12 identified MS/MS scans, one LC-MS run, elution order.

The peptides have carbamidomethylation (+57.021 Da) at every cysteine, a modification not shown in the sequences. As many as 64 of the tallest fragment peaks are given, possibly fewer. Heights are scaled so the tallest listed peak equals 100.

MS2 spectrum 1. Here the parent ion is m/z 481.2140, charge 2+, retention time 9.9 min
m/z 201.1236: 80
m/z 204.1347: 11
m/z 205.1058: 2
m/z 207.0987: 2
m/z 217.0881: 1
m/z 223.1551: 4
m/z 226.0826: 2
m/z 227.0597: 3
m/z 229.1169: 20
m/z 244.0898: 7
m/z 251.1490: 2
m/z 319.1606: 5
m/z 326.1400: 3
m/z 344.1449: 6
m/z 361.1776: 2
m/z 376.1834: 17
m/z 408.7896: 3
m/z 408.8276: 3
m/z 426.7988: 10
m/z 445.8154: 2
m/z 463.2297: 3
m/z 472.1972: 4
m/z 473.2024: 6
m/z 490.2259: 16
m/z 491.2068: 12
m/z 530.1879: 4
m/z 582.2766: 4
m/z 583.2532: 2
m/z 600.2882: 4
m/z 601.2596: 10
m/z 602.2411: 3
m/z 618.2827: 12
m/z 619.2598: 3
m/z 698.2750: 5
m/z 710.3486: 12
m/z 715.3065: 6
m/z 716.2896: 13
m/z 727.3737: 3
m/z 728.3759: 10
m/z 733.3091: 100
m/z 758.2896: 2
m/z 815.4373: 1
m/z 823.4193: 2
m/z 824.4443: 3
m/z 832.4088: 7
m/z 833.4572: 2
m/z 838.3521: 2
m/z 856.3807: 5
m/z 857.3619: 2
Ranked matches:
1. DLDQNGDGK: 0.99
Annotation:
* 733.3091 = y7+
* 201.1236 = a2+
* 229.1169 = b2+
* 376.1834 = y4+
* 490.2259 = y5+
* 716.2896 = y7-NH3+
* 618.2827 = y6+
* 204.1347 = y2+
* 601.2596 = y6-NH3+
* 344.1449 = b3+
* 473.2024 = y5-NH3+
* 715.3065 = y7-H2O+
* 319.1606 = y3+
* 472.1972 = b4+
* 326.1400 = b3-H2O+
* 758.2896 = b7+

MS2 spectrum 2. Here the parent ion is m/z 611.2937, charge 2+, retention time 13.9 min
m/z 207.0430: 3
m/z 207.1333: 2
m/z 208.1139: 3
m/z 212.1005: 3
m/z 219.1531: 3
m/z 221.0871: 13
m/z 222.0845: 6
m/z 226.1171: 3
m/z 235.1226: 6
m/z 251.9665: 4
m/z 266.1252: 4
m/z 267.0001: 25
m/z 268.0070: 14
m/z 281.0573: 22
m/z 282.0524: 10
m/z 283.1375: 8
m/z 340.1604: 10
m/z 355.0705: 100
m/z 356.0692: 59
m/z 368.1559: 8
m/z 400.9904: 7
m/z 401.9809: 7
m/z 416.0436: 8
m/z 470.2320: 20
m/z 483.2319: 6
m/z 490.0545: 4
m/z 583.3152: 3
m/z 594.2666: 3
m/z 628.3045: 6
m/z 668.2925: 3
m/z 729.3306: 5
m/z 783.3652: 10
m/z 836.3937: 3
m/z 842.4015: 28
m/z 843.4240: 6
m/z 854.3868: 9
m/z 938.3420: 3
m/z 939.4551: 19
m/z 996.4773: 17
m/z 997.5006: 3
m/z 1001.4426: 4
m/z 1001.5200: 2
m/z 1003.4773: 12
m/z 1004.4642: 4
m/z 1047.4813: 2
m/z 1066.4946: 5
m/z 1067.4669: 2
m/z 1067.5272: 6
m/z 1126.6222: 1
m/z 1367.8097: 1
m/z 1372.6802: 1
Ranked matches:
1. GPAGAFSSSPSTR: 0.90
Annotation:
* 470.2320 = y9++
* 939.4551 = y9+
* 996.4773 = y10+
* 283.1375 = b4+
* 1067.5272 = y11+
* 483.2319 = b6-H2O+
* 226.1171 = b3+
* 1047.4813 = b12+

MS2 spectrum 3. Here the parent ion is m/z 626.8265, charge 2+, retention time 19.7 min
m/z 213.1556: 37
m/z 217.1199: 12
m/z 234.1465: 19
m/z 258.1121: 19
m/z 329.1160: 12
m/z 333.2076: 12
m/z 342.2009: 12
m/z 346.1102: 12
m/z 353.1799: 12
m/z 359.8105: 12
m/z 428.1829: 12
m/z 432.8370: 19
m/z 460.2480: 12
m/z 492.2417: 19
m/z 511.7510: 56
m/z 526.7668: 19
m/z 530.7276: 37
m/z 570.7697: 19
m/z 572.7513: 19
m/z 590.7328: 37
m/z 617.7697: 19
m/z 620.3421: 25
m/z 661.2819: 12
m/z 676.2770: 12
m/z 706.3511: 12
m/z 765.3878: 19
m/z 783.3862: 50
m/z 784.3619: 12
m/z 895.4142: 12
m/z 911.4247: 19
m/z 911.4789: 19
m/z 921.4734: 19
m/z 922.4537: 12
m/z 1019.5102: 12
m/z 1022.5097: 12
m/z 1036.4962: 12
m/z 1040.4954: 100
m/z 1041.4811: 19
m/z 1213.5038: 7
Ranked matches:
1. LVEQYKEESK: 0.90
Annotation:
* 1040.4954 = y8+
* 511.7510 = y8-H2O++
* 783.3862 = y6+
* 213.1556 = b2+
* 234.1465 = y2+
* 765.3878 = y6-H2O+
* 217.1199 = y2-NH3+
* 342.2009 = b3+
* 1019.5102 = b8+

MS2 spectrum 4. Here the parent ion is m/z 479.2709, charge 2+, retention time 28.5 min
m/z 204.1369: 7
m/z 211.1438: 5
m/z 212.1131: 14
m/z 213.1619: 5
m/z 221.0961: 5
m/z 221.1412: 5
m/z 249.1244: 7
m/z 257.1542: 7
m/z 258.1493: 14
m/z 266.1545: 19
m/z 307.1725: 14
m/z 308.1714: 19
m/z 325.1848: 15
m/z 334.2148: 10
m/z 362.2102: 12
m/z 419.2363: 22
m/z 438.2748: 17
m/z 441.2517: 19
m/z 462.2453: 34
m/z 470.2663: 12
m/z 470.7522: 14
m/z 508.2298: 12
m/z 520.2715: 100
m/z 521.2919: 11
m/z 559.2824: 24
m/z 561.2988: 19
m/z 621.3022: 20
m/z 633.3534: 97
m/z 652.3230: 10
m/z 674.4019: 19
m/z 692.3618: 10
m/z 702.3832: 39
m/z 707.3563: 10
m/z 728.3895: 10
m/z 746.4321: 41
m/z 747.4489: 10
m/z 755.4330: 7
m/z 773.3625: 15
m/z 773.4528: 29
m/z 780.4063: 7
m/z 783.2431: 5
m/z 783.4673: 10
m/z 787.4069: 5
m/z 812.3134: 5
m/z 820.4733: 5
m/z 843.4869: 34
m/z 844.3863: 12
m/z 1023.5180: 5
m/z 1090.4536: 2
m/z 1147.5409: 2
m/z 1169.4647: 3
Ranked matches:
1. NPLITGTGGK: 0.99
Annotation:
* 520.2715 = y6+
* 633.3534 = y7+
* 746.4321 = y8+
* 843.4869 = y9+
* 308.1714 = y7-H2O++
* 438.2748 = b4+
* 325.1848 = b3+
* 307.1725 = b3-H2O+
* 470.7522 = prec-NH3++
* 470.2663 = prec-H2O++
* 362.2102 = y4+
* 204.1369 = y2+
* 211.1438 = internal PL

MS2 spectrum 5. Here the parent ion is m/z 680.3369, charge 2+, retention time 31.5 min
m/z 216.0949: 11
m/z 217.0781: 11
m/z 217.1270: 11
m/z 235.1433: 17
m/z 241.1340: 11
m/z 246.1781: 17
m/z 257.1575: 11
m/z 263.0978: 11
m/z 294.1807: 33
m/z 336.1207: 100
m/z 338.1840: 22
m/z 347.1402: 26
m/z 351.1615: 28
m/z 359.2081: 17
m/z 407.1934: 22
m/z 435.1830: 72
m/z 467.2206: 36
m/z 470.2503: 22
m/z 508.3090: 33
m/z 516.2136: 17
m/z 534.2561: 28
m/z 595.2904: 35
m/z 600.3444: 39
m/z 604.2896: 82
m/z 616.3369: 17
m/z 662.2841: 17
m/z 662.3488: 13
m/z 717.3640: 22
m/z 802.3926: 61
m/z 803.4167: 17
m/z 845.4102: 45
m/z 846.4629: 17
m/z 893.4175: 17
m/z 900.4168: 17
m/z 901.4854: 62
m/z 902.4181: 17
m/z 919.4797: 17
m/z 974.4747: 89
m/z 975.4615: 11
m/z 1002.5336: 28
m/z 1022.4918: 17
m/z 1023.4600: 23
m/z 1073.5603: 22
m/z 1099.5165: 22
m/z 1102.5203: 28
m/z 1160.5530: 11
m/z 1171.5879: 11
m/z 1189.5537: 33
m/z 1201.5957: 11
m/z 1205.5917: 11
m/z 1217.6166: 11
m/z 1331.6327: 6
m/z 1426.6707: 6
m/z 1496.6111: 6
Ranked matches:
1. GISQEQLHEYR: 0.99
Annotation:
* 974.4747 = y7+
* 604.2896 = y4+
* 845.4102 = y6+
* 467.2206 = y3+
* 595.2904 = y9++
* 1189.5537 = y9+
* 1102.5203 = y8+
* 338.1840 = y2+
* 717.3640 = y5+
* 1022.4918 = b9+

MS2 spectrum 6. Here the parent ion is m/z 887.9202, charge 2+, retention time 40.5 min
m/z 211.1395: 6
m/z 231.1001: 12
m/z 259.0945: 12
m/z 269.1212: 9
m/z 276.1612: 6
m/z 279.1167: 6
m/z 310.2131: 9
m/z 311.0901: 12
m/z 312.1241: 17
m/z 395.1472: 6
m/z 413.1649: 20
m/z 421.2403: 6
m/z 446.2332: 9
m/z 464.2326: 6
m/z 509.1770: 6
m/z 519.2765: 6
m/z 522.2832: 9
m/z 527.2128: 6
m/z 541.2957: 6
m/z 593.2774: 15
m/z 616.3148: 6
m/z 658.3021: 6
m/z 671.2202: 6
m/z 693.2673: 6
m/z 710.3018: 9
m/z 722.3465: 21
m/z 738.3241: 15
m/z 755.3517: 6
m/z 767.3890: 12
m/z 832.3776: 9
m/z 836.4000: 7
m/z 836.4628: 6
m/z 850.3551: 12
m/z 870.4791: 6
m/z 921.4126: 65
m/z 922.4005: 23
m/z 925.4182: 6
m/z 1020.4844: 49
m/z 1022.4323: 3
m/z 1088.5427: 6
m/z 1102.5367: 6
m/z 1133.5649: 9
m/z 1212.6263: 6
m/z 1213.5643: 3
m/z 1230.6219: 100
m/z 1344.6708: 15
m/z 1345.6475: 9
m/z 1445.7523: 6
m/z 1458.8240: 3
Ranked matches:
1. EEATNPLVAQEEETSK: 0.99
Annotation:
* 1230.6219 = y11+
* 921.4126 = y8+
* 1020.4844 = y9+
* 413.1649 = b4-H2O+
* 312.1241 = b3-H2O+
* 593.2774 = y5+
* 738.3241 = b7-NH3+
* 1344.6708 = y12+
* 231.1001 = a2+
* 259.0945 = b2+
* 832.3776 = y7-H2O+
* 310.2131 = internal PLV
* 446.2332 = y4-H2O+
* 1133.5649 = y10+
* 836.4000 = b8-H2O+
* 1212.6263 = y11-H2O+
* 527.2128 = b5-H2O+
* 464.2326 = y4+
* 755.3517 = b7+

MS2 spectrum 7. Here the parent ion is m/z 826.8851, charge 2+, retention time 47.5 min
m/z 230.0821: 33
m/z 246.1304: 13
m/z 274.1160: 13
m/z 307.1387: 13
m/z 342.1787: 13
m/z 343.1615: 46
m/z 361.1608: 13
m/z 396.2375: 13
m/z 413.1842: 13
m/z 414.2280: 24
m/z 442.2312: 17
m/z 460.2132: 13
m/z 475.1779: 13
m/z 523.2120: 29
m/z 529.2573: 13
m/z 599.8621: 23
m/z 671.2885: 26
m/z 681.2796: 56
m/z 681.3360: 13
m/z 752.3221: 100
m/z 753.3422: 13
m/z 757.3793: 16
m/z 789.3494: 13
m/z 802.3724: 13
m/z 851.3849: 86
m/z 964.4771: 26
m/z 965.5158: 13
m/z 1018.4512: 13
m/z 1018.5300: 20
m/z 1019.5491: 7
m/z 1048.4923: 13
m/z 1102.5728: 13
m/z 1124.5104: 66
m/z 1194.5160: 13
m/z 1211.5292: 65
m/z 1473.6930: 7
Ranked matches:
1. LGGDVSCLVAGTDCTK: 0.99
Annotation:
* 752.3221 = y7+
* 851.3849 = y8+
* 1124.5104 = y10+
* 1211.5292 = y11+
* 681.2796 = y6+
* 343.1615 = b4+
* 523.2120 = y4+
* 671.2885 = b7-H2O+
* 964.4771 = y9+
* 442.2312 = b5+
* 529.2573 = b6+
* 802.3724 = b8+
* 1194.5160 = y11-NH3+

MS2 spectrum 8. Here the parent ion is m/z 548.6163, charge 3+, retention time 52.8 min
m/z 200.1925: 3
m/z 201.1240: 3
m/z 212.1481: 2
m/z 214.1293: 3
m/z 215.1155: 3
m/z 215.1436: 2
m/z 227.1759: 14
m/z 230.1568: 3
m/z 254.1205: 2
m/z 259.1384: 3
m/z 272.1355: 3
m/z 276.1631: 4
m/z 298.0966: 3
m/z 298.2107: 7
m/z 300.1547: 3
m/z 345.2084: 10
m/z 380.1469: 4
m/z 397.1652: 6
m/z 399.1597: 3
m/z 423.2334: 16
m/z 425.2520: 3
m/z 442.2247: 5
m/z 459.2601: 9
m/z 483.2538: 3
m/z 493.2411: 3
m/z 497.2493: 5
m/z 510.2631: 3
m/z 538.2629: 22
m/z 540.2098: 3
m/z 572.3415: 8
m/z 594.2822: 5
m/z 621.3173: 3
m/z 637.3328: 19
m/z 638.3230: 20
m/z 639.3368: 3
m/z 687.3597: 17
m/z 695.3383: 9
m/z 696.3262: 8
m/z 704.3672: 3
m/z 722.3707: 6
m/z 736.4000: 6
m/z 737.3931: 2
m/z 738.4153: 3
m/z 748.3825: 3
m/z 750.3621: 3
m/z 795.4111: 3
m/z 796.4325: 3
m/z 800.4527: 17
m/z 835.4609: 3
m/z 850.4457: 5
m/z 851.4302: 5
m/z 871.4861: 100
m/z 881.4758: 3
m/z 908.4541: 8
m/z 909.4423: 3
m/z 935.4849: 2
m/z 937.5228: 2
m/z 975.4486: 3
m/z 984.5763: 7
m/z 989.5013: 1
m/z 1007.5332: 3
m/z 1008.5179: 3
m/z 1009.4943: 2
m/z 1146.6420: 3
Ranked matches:
1. VCHLQGVNVVDFTR: 0.99
Annotation:
* 538.2629 = y4+
* 637.3328 = y5+
* 423.2334 = y3+
* 695.3383 = b6+
* 908.4541 = b8+
* 397.1652 = b3+
* 736.4000 = y6+
* 850.4457 = y7+
* 276.1631 = y2+
* 259.1384 = y2-NH3+
* 989.5013 = b9-H2O+

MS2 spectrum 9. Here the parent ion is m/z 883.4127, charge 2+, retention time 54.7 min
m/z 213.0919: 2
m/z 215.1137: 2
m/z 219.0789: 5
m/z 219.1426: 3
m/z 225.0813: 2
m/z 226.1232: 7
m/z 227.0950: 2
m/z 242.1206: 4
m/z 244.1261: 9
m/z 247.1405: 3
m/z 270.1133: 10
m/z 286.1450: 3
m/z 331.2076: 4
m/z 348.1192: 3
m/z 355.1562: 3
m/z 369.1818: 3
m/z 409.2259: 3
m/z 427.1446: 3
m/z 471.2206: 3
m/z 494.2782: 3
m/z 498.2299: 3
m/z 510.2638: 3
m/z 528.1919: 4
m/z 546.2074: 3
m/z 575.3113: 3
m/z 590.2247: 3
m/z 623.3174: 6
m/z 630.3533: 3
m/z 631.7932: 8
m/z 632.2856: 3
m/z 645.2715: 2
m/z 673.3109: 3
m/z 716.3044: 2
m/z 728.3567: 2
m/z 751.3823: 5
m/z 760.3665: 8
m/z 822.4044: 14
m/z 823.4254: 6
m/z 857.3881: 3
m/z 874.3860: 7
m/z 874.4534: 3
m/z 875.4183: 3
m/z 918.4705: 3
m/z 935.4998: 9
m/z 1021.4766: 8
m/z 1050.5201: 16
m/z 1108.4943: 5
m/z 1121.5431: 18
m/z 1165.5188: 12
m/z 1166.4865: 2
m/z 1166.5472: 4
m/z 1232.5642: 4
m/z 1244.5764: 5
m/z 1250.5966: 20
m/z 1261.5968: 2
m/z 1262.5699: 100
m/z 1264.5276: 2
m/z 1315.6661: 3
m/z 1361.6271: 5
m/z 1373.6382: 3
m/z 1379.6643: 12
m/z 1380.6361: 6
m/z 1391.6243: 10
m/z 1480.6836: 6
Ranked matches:
1. VDATEEADLAQEYGVR: 0.99
Annotation:
* 1250.5966 = y11+
* 1121.5431 = y10+
* 1050.5201 = y9+
* 822.4044 = y7+
* 1379.6643 = y12+
* 935.4998 = y8+
* 1480.6836 = y13+
* 623.3174 = y5+
* 751.3823 = y6+
* 1361.6271 = y12-H2O+
* 331.2076 = y3+
* 494.2782 = y4+
* 286.1450 = b3+
* 369.1818 = b4-H2O+
* 918.4705 = y8-NH3+
* 645.2715 = b6+
* 716.3044 = b7+

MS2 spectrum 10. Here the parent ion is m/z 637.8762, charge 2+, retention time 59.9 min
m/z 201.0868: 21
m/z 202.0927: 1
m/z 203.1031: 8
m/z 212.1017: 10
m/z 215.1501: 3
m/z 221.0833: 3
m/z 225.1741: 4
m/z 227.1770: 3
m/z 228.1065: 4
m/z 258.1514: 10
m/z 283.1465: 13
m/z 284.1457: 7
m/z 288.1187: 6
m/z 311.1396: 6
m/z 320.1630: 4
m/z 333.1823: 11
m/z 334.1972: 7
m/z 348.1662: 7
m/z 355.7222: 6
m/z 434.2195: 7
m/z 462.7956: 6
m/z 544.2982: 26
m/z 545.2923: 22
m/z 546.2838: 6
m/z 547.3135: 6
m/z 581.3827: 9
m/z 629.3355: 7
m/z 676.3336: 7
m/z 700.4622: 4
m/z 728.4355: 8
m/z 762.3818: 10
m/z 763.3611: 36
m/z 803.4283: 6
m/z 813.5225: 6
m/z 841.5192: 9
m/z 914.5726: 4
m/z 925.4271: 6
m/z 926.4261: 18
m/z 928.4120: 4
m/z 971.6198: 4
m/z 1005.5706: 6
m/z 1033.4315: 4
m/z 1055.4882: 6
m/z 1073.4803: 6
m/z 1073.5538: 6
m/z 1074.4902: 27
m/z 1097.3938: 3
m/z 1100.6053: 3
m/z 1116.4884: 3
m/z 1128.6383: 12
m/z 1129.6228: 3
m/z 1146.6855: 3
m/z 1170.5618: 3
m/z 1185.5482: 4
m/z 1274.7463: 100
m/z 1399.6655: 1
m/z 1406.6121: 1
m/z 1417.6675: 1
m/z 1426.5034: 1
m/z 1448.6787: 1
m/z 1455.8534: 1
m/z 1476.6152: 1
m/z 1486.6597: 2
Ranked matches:
1. RLPLTFLTGEK: 0.90
Annotation:
* 1274.7463 = prec+
* 1128.6383 = b10+
* 333.1823 = y3+
* 841.5192 = b7+
* 581.3827 = b5+
* 728.4355 = b6+
* 434.2195 = y4+
* 1005.5706 = y9+
* 355.7222 = b6-H2O++
* 462.7956 = b8-H2O++
* 547.3135 = y5+

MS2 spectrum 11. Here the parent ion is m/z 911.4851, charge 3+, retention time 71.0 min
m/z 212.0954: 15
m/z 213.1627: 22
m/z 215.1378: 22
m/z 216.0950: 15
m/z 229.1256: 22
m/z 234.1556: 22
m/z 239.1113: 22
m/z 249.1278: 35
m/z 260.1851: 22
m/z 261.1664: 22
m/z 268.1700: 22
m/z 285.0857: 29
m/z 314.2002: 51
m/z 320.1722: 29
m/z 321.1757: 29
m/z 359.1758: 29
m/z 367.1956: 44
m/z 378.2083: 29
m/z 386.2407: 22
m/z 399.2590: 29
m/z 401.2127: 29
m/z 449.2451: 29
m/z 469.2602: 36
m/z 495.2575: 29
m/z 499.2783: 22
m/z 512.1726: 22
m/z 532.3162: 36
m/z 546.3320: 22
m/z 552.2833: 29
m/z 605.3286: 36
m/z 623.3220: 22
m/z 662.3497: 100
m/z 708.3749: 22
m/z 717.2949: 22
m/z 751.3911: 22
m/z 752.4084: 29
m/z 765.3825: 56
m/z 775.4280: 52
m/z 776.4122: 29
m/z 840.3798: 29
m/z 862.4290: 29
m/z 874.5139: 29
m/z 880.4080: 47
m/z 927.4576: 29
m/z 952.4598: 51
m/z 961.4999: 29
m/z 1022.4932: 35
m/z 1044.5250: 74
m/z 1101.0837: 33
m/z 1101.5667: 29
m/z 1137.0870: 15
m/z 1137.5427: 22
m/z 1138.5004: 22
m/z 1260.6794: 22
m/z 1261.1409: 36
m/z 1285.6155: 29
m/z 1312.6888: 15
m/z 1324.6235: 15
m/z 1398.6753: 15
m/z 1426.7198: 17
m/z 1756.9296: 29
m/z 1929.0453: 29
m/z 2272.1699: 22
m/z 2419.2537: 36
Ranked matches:
1. VLTFALSEDVRPQDTVSVIGGVAGSSK: 0.90
Annotation:
* 662.3497 = y8+
* 1044.5250 = y21++
* 775.4280 = y9+
* 532.3162 = b5+
* 605.3286 = y7+
* 2419.2537 = y24+
* 1101.0837 = y22++
* 321.1757 = y3+
* 399.2590 = internal VSVI
* 874.5139 = y10+
* 1756.9296 = y18+
* 213.1627 = b2+
* 751.3911 = y16++
* 2272.1699 = y23+

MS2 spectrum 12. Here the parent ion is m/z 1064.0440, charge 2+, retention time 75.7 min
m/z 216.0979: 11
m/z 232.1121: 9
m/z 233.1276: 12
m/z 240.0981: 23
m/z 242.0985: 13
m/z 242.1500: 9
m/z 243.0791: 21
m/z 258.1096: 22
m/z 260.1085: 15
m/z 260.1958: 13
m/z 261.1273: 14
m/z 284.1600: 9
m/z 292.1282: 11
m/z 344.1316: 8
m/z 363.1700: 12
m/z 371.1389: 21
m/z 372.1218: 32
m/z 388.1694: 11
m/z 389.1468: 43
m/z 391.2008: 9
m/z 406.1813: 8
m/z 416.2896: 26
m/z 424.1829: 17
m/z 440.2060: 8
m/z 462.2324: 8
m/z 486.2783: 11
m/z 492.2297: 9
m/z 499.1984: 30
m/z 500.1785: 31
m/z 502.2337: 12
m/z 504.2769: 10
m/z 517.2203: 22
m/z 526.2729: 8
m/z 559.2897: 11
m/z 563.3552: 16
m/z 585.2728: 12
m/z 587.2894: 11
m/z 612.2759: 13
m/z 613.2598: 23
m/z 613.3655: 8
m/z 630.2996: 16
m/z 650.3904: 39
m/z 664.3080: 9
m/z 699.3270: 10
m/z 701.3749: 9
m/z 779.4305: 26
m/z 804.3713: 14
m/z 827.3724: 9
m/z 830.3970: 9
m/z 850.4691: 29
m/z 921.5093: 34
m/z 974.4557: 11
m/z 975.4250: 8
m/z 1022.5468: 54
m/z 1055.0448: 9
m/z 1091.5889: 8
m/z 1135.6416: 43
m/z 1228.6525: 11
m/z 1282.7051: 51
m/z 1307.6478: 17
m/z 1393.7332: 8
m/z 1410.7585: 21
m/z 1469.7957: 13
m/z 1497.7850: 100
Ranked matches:
1. QMEQISQFLTAAESFGVIK: 0.99
Annotation:
* 1497.7850 = y14+
* 1022.5468 = y10+
* 1282.7051 = y12+
* 389.1468 = b3+
* 1135.6416 = y11+
* 650.3904 = y6+
* 921.5093 = y9+
* 372.1218 = b3-NH3+
* 500.1785 = b4-NH3+
* 499.1984 = b4-H2O+
* 850.4691 = y8+
* 416.2896 = y4+
* 779.4305 = y7+
* 613.2598 = b5-NH3+
* 240.0981 = internal EQ-H2O
* 258.1096 = internal EQ
* 1410.7585 = y13+
* 243.0791 = b2-NH3+
* 371.1389 = b3-H2O+
* 563.3552 = y5+
* 630.2996 = b5+
* 260.1085 = b2+
* 260.1958 = y2+
* 612.2759 = b5-H2O+
* 242.0985 = b2-H2O+
* 502.2337 = internal MEQI
* 974.4557 = b8-H2O+
* 216.0979 = internal SQ
* 292.1282 = internal SFG
* 391.2008 = internal SFGV
* 232.1121 = a2+
* 242.1500 = internal QI
* 827.3724 = b7-H2O+
* 1055.0448 = prec-H2O++
* 975.4250 = b8-NH3+
* 1393.7332 = y13-NH3+

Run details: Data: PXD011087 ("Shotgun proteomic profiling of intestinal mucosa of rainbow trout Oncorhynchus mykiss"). The sample was obtained from Oncorhynchus mykiss. Sample conditions: material: posterior intestinal mucosa; treatment: mock exposure (sterile tryptic soya broth); time: 3 days post exposure; extract: FASP tryptic digest. Digest: trypsin. Run on TripleTOF 5600.